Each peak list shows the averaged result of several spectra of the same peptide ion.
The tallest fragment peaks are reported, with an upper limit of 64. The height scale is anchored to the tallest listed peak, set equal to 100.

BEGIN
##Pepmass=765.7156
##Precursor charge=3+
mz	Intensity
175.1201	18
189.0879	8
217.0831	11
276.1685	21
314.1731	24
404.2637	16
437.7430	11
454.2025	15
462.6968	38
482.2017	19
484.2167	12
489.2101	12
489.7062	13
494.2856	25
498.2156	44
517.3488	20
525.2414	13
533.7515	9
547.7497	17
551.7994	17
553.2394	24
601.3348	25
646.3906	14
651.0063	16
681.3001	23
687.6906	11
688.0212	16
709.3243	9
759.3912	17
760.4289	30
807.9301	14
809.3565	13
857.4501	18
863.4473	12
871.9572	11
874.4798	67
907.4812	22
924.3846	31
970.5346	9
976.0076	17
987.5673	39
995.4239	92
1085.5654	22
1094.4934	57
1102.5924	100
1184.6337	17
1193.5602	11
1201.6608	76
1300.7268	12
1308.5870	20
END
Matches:
#1 SEQHAQGADAVVDLNNELKTR (confidence 99%)
Mods: none
Chemical formula: C94H155N31O36
Monoisotopic mass: 2294.1251 Da
Bond coverage: 18 of 20
Species: Escherichia coli
Order not shown by the fragments: S1-E2, G7-A8
Annotation: y1+ = 175.1201 | a2+ = 189.0879 | b2+ = 217.0831 | y2+ = 276.1685 | VVD internal = 314.1731 | y3+ = 404.2637 | y7++ = 437.7430 | a4+ = 454.2025 | b9++ = 462.6968 | b4+ = 482.2017 | b10-H2O++ = 489.2101 | b10-NH3++ = 489.7062 | y8++ = 494.2856 | b10++ = 498.2156 | y4+ = 517.3488 | a5+ = 525.2414 | b11++ = 547.7497 | y9++ = 551.7994 | b5+ = 553.2394 | y10++ = 601.3348 | y5+ = 646.3906 | y18+++ = 651.0063 | b6+ = 681.3001 | y6+ = 760.4289 | y15++ = 807.9301 | b8+ = 809.3565 | y7-NH3+ = 857.4501 | y16-NH3++ = 863.4473 | y16++ = 871.9572 | y7+ = 874.4798 | y17++ = 907.4812 | b9+ = 924.3846 | y8-NH3+ = 970.5346 | y18++ = 976.0076 | y8+ = 987.5673 | b10+ = 995.4239 | y9-NH3+ = 1085.5654 | b11+ = 1094.4934 | y9+ = 1102.5924 | y10-NH3+ = 1184.6337 | b12+ = 1193.5602 | y10+ = 1201.6608 | y11+ = 1300.7268 | b13+ = 1308.5870

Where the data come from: The biological material was derived from Escherichia coli. Fragmented using HCD.